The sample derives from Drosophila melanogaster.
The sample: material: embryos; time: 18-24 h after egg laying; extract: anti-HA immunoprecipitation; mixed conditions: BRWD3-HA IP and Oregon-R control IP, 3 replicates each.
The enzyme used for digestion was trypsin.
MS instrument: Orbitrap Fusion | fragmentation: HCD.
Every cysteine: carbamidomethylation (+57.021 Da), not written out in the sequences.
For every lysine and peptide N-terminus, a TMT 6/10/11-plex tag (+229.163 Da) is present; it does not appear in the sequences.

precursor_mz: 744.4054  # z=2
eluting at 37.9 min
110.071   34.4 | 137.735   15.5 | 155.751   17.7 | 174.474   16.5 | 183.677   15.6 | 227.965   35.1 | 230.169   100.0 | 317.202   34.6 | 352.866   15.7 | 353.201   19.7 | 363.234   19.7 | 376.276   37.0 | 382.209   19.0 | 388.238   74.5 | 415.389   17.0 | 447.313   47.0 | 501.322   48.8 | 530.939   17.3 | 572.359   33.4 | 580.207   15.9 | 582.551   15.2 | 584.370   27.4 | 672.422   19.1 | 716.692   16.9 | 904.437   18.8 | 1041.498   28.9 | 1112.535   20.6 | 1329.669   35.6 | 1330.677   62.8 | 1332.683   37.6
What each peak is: imm. H at 110.07, tag ion at 230.17, b1 at 317.20, y1 at 376.28, b2 at 388.24, y2 at 447.31, b3 at 501.32, b4 at 572.36, y3 at 584.37, b7 at 904.44, b8 at 1041.50, b9 at 1112.54
Putative peptide: SALAGDCHAK (confident, 99%)
Modified residues: only the fixed ones; Share of listed intensity explained: 55%; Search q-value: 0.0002; Protein: Anillin (scra, Q9V4P1); Organism: Drosophila melanogaster; Neutral mass: 1486.796 Da; Residues whose order the peaks leave open: G5-C7